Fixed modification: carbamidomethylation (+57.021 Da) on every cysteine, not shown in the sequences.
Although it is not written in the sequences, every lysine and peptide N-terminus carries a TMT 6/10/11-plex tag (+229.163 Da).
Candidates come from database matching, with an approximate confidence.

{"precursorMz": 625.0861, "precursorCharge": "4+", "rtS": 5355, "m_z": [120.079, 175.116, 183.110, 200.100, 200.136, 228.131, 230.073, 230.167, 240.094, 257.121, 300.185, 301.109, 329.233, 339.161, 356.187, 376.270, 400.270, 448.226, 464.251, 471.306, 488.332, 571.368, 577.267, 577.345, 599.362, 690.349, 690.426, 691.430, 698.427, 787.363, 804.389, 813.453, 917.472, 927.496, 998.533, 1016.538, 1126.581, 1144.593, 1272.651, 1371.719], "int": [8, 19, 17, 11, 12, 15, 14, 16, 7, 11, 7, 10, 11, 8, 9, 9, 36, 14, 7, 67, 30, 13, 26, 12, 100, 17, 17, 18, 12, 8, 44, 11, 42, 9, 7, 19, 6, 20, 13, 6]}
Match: VAAQVDGGAQVQQVLNIECLR - 0.90
PTMs: only the fixed ones
Formula: C103[13C]4H182N31[15N]O34S
Precursor error: -6.7 ppm
Backbone bonds with an ion: 18 of 20
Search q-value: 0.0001
Neutral mass: 2496.315 Da
Order not shown by the fragments: C19-L20
Explained peaks: y1 = 175.116 | internal AQ = 200.100 | internal QV-CO = 200.136 | internal QV = 228.131 | internal DGG = 230.073 | tag ion = 230.167 | internal QQ = 257.121 | internal DGGA = 301.109 | b1 = 329.233 | internal QVQ = 356.187 | b2 = 400.270 | y3 = 448.226 | b3 = 471.306 | a4 = 571.368 | y4 = 577.267 | b4 = 599.362 | y5 = 690.349 | b5 = 698.427 | y6-NH3 = 787.363 | y6 = 804.389 | b6 = 813.453 | y7 = 917.472 | b8 = 927.496 | b9 = 998.533 | y8 = 1016.538 | y9-H2O = 1126.581 | y9 = 1144.593 | y10 = 1272.651 | y11 = 1371.719

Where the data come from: Derived from Mus musculus. Digestion of the proteins employed trypsin. Fragmentation was carried out by HCD, with Orbitrap Exploris 240 as the instrument.